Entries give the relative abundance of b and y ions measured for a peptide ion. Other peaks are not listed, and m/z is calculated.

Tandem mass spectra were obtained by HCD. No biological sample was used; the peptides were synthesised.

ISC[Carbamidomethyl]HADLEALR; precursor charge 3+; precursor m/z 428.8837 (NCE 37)
175.12 54 y1+
201.12 8 b2+
288.20 11 y2+
342.64 1 b6++
359.24 45 y3+
462.75 44 y8++
488.28 27 y4+
498.21 1 b4+
542.76 6 y9++
569.25 2 b5+
586.28 4 y10++
601.37 66 y5+
684.28 11 b6+
716.39 63 y6+
787.43 100 y7+
924.49 31 y8+

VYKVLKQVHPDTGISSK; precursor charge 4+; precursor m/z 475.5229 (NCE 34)
147.11 70 y1+
161.09 2 y3++
234.14 42 y2+
263.14 12 b2+
321.18 75 y3+
391.23 42 b3+
402.71 100 y8++
432.90 2 y12+++
434.26 8 y4+
436.59 7 b11+++
470.60 3 y13+++
471.24 17 y9++
489.28 3 b13+++
490.30 20 b4+
491.28 23 y5+
503.62 5 y14+++
520.77 3 y10++
546.32 57 y15+++
548.34 8 b9++
584.80 13 y11++
592.33 53 y6+
600.67 70 y16+++
603.39 7 b5+
648.85 40 y12++
705.39 45 y13++
707.36 33 y7+
733.41 12 b13++
754.93 57 y14++
789.95 2 b14++
804.41 88 y8+
818.97 5 y15++
859.54 3 b7+
941.47 18 y9+
1040.54 8 y10+
1095.67 3 b9+
1168.60 5 y11+

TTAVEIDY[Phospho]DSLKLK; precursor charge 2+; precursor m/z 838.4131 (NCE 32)
147.11 13 y1+
203.10 23 b2+
260.20 18 y2+
274.14 67 b3+
373.21 24 b4+
388.29 26 y3+
501.38 7 y4+
502.25 20 b5+
531.25 4 y8++
587.79 15 y9++
588.41 22 y5+
652.31 16 y10++
701.85 16 y11++
703.43 13 y6+
737.37 16 y12++
787.89 5 y13++
946.46 35 y7+
1061.49 96 y8+
1174.58 100 y9+
1303.62 85 y10+
1402.69 27 y11+
1473.72 14 y12+